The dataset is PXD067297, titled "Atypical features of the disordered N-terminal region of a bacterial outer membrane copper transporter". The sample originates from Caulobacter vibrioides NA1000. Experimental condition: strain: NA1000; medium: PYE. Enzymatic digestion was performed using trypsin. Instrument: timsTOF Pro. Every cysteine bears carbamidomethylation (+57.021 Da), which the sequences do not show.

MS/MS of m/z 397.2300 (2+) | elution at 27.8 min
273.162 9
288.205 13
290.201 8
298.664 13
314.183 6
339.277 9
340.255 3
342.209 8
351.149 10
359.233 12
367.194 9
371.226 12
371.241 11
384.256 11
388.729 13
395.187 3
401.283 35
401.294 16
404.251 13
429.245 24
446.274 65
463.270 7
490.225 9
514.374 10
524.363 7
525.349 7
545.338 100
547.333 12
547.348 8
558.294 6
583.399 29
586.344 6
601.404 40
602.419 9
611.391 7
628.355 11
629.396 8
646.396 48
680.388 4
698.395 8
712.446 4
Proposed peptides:
1. FTVSALR: firm
PTMs: none; Molecular formula: C36H60N10O10; Calculated mass: 792.4494 Da; Mass error: -5.0 ppm; Bonds covered: 5 of 6; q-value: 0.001; Source protein: CDP-diacylglycerol--glycerol-3-phosphate 3-phosphatidyltransferase (CCNA_03002, A0A0H3CAH8); Location: 117-123; Taxon: Caulobacter vibrioides; Measured neutral mass: 792.445 Da; Order not fixed by the main ion series: L6-R7
Assignments:
288.205 y2
359.233 y3
446.274 y4
545.338 y5
646.396 y6
342.209 y3-NH3
429.245 y4-NH3